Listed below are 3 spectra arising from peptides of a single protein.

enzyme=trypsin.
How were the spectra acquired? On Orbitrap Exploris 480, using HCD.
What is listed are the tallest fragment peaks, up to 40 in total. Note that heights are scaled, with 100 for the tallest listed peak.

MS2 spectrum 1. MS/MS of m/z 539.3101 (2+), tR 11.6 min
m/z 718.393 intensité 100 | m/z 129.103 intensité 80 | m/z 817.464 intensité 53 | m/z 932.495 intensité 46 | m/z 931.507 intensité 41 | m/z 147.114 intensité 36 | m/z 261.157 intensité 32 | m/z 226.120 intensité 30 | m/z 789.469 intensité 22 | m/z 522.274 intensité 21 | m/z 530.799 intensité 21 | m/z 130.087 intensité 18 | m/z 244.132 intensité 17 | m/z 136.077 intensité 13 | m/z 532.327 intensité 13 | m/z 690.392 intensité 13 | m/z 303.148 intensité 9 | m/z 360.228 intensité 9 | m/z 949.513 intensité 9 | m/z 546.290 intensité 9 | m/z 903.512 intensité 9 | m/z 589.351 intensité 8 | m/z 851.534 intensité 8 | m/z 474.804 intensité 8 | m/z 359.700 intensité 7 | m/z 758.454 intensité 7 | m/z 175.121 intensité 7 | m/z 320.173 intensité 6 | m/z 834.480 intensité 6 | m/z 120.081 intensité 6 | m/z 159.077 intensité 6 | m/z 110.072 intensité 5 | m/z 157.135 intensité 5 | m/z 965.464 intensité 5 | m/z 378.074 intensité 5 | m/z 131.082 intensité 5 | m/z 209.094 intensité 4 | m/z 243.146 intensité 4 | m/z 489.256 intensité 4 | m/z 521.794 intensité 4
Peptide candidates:
* YRIVGEVNK | 99%
Marked peaks: y1-H2O at 129.103 | y1-NH3 at 130.087 | Y immonium at 136.077 | y1 at 147.114 | y2-H2O at 243.146 | y2-NH3 at 244.132 | y2 at 261.157 | b2-NH3 at 303.148 | b2 at 320.173 | b6++ at 359.700 | y3 at 360.228 | prec-NH3++ at 530.799 | b4 at 532.327 | y5 at 546.290 | b5 at 589.351 | b6 at 718.393 | y7 at 758.454 | a7 at 789.469 | b7 at 817.464 | a8 at 903.512 | b8 at 931.507

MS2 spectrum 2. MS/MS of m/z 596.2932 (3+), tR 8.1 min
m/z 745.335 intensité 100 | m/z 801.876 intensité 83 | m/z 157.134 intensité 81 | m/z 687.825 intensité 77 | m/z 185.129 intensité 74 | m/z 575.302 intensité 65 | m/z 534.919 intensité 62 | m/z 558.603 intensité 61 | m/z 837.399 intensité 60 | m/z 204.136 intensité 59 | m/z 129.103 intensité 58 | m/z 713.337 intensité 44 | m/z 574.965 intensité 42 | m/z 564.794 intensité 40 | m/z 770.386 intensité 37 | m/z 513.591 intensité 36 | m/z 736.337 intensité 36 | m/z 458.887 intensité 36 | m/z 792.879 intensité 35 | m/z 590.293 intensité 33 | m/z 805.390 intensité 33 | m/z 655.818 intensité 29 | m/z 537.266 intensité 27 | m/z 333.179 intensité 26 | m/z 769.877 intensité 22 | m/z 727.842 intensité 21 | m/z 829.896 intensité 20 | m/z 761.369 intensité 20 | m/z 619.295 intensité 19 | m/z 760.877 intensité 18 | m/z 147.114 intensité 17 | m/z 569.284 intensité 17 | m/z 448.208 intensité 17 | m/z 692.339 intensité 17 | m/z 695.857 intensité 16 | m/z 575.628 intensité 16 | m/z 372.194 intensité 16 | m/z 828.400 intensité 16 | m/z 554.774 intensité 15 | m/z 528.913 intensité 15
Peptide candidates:
* LAIDHEKEQM[+15.9949]KDEGK | 99%
Marked peaks: y1-H2O at 129.103 | y1 at 147.114 | a2 at 157.134 | b2 at 185.129 | y2 at 204.136 | y3 at 333.179 | y4 at 448.208 | y9++ at 554.774 | y14+++ at 558.603 | prec-CH4SO+++ at 574.965 | prec-CH4SO+++ iso1 at 575.302 | prec-H2O+++ at 590.293 | y10++ at 619.295 | y11++ at 687.825 | y12-CH4SO++ at 713.337 | y12-H2O++ at 736.337 | y12++ at 745.335 | y13-CH4SO++ at 769.877 | y13-CH4SO++ iso1 at 770.386 | y13-H2O++ at 792.879 | y13++ at 801.876 | y14-H2O++ at 828.400 | y14++ at 837.399

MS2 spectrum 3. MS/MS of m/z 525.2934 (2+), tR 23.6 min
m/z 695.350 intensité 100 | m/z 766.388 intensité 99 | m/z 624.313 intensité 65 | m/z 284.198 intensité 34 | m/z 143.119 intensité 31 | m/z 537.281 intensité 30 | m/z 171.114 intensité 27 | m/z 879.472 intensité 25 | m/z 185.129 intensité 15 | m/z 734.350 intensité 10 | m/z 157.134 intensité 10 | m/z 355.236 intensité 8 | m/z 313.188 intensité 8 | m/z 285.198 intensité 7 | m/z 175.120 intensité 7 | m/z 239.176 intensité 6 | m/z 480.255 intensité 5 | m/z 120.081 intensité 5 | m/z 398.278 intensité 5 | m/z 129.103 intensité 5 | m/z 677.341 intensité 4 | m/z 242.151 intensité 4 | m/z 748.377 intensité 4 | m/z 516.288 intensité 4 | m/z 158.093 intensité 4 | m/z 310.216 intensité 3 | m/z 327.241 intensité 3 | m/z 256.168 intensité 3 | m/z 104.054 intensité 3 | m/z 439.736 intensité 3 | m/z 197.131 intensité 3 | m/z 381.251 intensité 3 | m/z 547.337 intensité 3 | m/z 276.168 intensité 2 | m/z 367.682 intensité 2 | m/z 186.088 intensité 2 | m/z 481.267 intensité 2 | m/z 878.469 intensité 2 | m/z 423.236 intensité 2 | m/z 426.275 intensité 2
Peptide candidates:
* GLLAASGGFTR | 99%
Marked peaks: F immonium at 120.081 | a2 at 143.119 | LA-CO internal at 157.134 | y1-NH3 at 158.093 | b2 at 171.114 | y1 at 175.120 | LA internal at 185.129 | LAA internal at 256.168 | y2 at 276.168 | b3 at 284.198 | a4 at 327.241 | b4 at 355.236 | a5 at 398.278 | y3 at 423.236 | b5 at 426.275 | y4 at 480.255 | prec-H2O++ at 516.288 | y5 at 537.281 | y6 at 624.313 | y7-H2O at 677.341 | y7 at 695.350 | y8-H2O at 748.377 | y8 at 766.388 | y9 at 879.472

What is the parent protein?
Recombination-associated protein RdgC (C3Y92_15500, A0A4P6HRP3, Solidesulfovibrio carbinolicus).

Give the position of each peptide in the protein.
GLLAASGGFTR (2-12), YRIVGEVNK (13-21), LAIDHEKEQMKDEGK (94-108).

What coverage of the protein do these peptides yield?
They cover 35 of 205 residues (17%).